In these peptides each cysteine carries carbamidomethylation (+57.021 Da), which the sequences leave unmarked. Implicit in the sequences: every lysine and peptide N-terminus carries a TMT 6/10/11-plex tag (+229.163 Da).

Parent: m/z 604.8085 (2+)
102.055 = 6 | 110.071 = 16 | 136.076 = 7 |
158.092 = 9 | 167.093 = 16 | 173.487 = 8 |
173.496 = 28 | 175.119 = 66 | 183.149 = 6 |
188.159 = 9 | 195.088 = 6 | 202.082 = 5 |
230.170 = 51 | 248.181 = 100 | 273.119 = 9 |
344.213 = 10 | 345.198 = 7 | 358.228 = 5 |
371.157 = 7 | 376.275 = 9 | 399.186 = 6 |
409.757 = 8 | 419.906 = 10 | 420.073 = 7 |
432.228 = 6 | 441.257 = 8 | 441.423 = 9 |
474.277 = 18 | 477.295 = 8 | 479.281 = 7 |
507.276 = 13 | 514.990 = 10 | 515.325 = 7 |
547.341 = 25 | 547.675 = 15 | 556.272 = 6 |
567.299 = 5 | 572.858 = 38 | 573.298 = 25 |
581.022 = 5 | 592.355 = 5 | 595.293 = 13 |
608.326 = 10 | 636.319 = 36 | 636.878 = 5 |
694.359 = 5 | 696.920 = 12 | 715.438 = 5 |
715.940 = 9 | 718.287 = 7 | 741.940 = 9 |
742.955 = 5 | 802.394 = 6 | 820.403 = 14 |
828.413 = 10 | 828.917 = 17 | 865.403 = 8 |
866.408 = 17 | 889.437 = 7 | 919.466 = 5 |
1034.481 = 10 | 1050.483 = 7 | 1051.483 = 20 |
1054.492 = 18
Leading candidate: NYEPSVDR 99%
Mods: only the fixed ones; Error: -1.0 ppm; Backbone bonds with an ion: 6 of 7; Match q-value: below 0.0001; Measured neutral mass: 1207.602 Da
Peak annotations:
175.119 y_1
230.170 tag ion
636.319 b_3
573.298 y_5
820.403 b_5
507.276 b_2
608.326 a_3
344.213 b_1
273.119 y_2-NH3
158.092 y_1-NH3
865.403 y_7
479.281 a_2
136.076 immonium Y
399.186 internal PSVD
556.272 y_5-NH3
102.055 immonium E
802.394 b_5-H2O
919.466 b_6

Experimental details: Species: Sus scrofa domesticus. The proteins had been digested by trypsin. Precursors were fragmented using HCD; instrument: Orbitrap Fusion.